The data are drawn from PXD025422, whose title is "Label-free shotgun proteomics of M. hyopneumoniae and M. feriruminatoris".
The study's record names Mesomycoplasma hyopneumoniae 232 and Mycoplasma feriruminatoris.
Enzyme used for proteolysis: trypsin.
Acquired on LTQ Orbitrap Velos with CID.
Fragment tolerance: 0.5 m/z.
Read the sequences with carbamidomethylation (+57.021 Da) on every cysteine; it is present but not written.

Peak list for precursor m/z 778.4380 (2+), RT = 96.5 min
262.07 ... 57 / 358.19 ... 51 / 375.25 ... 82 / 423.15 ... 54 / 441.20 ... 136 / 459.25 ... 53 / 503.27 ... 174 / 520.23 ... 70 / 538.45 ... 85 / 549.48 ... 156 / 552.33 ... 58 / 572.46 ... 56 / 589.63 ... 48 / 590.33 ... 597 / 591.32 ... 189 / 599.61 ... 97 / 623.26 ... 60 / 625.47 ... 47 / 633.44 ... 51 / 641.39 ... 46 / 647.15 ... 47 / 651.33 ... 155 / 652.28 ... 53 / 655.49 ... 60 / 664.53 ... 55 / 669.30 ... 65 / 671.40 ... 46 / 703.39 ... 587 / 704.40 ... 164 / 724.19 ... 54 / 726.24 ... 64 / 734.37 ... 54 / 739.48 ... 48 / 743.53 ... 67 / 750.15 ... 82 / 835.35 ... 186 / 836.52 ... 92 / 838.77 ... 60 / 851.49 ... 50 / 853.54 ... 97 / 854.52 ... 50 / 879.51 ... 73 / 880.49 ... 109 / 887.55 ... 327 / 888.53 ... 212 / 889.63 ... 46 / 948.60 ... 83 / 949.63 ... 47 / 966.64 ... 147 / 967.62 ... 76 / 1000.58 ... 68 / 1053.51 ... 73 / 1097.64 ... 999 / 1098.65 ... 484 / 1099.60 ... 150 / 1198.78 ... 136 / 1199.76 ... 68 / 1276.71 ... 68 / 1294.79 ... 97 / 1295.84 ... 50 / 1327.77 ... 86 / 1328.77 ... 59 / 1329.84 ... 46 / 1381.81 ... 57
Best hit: EVETPILALSQLSR (confidence 99%)
Calculated mass: 1554.8617 Da | Precursor error: -0.2 ppm | Intensity explained: 74% | Bonds covered: 11 of 13 | Measured neutral mass: 1554.861 Da
Fragment assignments: y2 262.07, y3 375.25, b4-H2O 441.20, b4 459.25, y4 503.27, y10^2 549.48, y5 590.33, y5 13C 591.32, a6 641.39, b6-H2O 651.33, b6-H2O 13C 652.28, y12^2 664.53, b6 669.30, y6 703.39, y6 13C 704.40, b8 853.54, b8 13C 854.52, y8 887.55, y8 13C 888.53, b9-H2O 948.60, b9-H2O 13C 949.63, b9 966.64, b9 13C 967.62, y9 1000.58, b10 1053.51, y10 1097.64, y10 13C 1098.65, y11 1198.78, y11 13C 1199.76, b12-H2O 1276.71, b12 1294.79, b12 13C 1295.84, y12 1327.77, y12 13C 1328.77, b13 1381.81